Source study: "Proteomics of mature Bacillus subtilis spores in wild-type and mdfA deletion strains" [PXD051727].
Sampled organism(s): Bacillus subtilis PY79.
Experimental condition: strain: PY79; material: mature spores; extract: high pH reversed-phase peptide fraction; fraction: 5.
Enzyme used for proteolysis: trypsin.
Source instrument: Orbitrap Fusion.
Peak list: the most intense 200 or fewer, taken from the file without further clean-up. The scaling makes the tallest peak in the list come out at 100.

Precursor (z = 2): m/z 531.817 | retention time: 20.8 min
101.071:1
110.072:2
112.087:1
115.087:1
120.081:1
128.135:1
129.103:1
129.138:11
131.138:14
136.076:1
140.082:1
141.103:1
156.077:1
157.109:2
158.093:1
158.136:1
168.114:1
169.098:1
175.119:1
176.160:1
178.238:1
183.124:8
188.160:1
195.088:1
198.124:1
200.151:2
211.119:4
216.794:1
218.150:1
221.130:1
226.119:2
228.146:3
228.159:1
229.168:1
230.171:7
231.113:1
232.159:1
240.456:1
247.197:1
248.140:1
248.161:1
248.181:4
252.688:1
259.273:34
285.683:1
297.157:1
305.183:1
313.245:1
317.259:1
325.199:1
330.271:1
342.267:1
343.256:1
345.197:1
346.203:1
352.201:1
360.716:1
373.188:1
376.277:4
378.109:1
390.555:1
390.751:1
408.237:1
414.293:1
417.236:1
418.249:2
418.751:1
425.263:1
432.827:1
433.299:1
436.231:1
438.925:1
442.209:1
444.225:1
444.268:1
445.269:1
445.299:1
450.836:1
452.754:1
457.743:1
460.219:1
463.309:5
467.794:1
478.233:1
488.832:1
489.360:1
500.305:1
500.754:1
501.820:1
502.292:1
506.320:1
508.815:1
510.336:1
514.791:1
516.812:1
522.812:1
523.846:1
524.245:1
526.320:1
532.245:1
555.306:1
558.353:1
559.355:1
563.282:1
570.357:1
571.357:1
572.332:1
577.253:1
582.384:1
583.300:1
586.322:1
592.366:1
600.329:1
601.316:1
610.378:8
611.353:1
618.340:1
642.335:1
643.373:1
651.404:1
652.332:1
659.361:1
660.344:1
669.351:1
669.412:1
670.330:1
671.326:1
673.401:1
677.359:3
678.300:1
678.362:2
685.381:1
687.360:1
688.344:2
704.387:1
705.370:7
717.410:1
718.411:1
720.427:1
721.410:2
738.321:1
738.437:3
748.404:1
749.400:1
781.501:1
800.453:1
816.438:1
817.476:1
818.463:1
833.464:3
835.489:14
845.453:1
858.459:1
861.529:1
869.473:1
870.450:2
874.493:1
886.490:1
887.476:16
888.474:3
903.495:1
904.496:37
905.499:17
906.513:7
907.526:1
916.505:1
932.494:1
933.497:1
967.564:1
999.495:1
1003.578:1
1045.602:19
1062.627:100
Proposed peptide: RAPQFSK(+229.16) [99%]
Mods: a TMT 6/10/11-plex tag on K7; Elemental formula: C45[13C]4H80N13[15N]O12; Theoretical neutral mass: 1061.6185 Da; Matched intensity: 48%; Source protein: Small ribosomal subunit protein uS9 (rpsI, P21470); Protein's organism: Bacillus subtilis; Neutral mass: 1061.619 Da; Stretches of unproven order: R1-A2
Peak assignments: parent at 1062.627 | y5 at 835.489 | reporter at 131.138 | reporter at 129.138 | y3 at 610.378 | cleaved tag at 230.171 | y2 at 463.309 | b2-NH3 at 211.119 | y1 at 376.277 | y4 at 738.437 | b2 at 228.146 | a2 at 200.151 | y5^2+ at 418.249 | y4-NH3 at 721.410 | y5-NH3 at 818.463 | b6 at 687.360 | imm(R-NH3) at 112.087 | parent-H2O^2+ at 522.812 | a5 at 572.332 | a6 at 659.361 | y4-H2O^2+ at 360.716 | b4-NH3 at 436.231 | imm(Q) at 101.071 | b5 at 600.329 | y5-H2O at 817.476 | b6-NH3 at 670.330 | b5-NH3 at 583.300 | y3-H2O at 592.366 | b6-H2O at 669.351 | y2-H2O at 445.299 | y5^2+ isotope at 418.751 | y4-H2O at 720.427 | reporter at 128.135 | imm(F) at 120.081 | b3 at 325.199